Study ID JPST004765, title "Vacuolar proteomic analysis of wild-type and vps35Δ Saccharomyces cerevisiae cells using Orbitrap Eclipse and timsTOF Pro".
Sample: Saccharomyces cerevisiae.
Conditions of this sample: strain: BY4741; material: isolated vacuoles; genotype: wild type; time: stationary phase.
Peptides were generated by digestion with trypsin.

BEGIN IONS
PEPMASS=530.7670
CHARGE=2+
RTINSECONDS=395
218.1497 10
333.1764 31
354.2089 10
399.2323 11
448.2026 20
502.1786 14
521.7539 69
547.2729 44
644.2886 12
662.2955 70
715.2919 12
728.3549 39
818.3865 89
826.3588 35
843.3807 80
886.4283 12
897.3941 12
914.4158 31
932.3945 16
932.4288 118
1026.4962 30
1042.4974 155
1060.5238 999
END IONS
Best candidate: KNGVDVDDAK (prob. 99%)
Calculated mass: 1059.5197 Da; Precursor mass error: -0.2 ppm; Share of listed intensity explained: 88%; Backbone bonds with an ion: 8 of 9; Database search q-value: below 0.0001; Protein match: Meiotic sister chromatid recombination protein 1 (MSC1, Q03104); Residues: 123-132; Organism: Saccharomyces cerevisiae; Observed mass: 1059.519 Da; Order not fixed by the main ion series: G3-V4
Assigned peaks:
y2 218.15
y3 333.18
b4 399.23
y4 448.20
prec-H2O++ 521.75
y5 547.27
y6-H2O 644.29
y6 662.30
b7 728.35
y8 818.39
b8-NH3 826.36
b8 843.38
a9 886.43
b9-NH3 897.39
b9 914.42
y9 932.43
prec 1060.52